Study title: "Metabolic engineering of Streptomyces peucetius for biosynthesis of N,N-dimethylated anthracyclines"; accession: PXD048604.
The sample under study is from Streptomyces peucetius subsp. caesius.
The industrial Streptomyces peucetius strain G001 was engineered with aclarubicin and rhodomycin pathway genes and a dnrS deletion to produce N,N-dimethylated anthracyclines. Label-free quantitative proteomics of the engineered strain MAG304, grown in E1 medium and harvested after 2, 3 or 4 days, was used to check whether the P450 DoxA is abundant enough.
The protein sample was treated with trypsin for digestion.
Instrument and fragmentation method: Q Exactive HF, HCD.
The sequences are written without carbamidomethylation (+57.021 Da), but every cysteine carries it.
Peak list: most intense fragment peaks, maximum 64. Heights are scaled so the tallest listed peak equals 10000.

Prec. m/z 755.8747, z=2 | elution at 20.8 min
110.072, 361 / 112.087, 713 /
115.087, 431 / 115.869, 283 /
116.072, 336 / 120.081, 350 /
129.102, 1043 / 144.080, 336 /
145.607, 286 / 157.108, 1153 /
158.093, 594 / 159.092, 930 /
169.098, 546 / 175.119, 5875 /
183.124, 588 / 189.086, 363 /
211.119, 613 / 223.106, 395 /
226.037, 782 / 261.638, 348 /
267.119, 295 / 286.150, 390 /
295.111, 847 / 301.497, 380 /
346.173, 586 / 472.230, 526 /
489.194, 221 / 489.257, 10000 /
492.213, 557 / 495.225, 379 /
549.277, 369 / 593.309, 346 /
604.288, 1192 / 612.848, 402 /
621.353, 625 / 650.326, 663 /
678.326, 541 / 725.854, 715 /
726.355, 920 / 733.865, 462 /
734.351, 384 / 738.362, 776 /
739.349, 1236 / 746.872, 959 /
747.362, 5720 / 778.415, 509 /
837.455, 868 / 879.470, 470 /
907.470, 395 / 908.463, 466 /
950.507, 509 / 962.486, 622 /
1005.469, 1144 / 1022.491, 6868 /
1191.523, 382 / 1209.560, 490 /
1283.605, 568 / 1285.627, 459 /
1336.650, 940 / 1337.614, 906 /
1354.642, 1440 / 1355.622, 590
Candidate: RAASYTKEDWQR
P(correct): 0.99
Modified residues: none
Monoisotopic mass: 1509.7324 Da
Cleavages seen: 8 of 11
Organism: Streptomyces peucetius
Stretches of unproven order: A3-Y5, W10-Q11
Peak labels: 112.087 imm. R-NH3 | 157.108 y1-H2O | 158.093 y1-NH3 | 159.092 imm. W | 175.119 y1 | 211.119 b2-NH3 | 286.150 y2-NH3 | 472.230 y3-NH3 | 489.257 y3 | 549.277 b5 | 604.288 y4 | 650.326 b6 | 746.872 p-H2O++ | 747.362 p-NH3++ | 778.415 b7 | 879.470 a8 | 907.470 b8 | 962.486 y7 | 1005.469 b9-NH3 | 1022.491 b9 | 1191.523 b10-NH3 | 1283.605 y10 | 1336.650 b11 | 1337.614 y11-NH3 | 1354.642 y11